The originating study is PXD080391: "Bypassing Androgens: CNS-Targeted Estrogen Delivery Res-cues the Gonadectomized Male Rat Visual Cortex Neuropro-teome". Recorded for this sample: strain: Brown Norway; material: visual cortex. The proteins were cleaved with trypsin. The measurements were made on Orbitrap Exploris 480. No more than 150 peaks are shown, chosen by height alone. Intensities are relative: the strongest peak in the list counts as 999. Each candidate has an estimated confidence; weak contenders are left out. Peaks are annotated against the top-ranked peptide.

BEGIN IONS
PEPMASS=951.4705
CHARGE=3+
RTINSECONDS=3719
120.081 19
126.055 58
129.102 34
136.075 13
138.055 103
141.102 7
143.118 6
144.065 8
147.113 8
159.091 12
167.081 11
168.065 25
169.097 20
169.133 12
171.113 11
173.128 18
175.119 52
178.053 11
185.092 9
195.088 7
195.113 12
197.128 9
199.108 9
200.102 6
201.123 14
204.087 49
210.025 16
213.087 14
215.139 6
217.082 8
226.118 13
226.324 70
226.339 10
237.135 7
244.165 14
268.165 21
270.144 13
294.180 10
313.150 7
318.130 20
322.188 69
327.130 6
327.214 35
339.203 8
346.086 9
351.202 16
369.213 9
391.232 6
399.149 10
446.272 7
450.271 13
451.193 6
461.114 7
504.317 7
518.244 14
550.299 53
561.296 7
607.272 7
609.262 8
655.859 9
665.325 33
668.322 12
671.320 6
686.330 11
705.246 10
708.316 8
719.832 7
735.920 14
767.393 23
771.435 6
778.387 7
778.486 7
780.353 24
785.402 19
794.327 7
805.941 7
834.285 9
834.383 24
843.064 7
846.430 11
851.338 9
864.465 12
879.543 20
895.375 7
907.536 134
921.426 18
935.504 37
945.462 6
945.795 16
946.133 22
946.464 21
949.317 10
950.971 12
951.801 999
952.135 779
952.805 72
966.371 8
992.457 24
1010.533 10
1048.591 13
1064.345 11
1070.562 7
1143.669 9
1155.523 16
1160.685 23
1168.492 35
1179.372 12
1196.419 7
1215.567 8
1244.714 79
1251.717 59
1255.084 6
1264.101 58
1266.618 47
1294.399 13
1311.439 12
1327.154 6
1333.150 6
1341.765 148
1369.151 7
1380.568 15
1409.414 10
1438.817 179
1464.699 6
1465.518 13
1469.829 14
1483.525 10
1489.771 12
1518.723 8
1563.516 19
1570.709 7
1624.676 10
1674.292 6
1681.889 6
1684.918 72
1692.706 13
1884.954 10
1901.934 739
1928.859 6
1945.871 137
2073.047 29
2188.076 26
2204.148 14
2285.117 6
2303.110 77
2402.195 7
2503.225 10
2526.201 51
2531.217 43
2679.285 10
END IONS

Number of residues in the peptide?
Residues: 24.

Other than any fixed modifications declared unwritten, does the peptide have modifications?
Yes, modified as follows: carbamidomethylation on C17.

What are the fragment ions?
175.119 is y1+ +R; 322.188 is y2+ +F; 226.118 is y3++ +E; 550.299 is y4+ +V; 665.325 is y5+ +D; 780.353 is y6+ +D; 895.375 is y7+ +D; 1168.492 is y9+ +LC(cam); 1380.568 is y11+ +PD; 1692.706 is y14+ +PQS; 1945.871 is y16+ +PR; 2526.201 is y21+; 171.113 is b2+ +VA; 327.214 is b3+ +R; 778.486 is b7+; 907.536 is b8+ +E; 1160.685 is b10+ +PR; 1684.918 is b15+; 2073.047 is b18+ +LC(cam)D; 2188.076 is b19+ +D; 2303.110 is b20+ +D; 2402.195 is b21+ +V; 2531.217 is b22+ +E; 1928.859 is y16-NH3+; 1255.084 is y21-NH3++; 1143.669 is b10-NH3+; 143.118 is a2+; 879.543 is a8+; 2503.225 is a22+; 945.462 is parent-H2O+++; 945.795 is parent-NH3+++; 313.150 is int(PQS); 339.203 is int(PQI); 346.086 is int(DDD); 120.081 is Imm-F; 946.133 is parent-NH3+++ M+1; 946.464 is parent-NH3+++ M+2

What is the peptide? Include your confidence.
1. VARPQILEPRPQSPDLC(cam)DDDVEFR (high)

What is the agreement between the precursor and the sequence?
Compared with the calculated m/z (951.4714), the error amounts to -0.9 ppm.

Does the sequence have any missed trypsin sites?
No, none.

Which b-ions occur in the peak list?
b2, b3, b7, b8, b10, b15, b18, b19, b20, b21 and b22.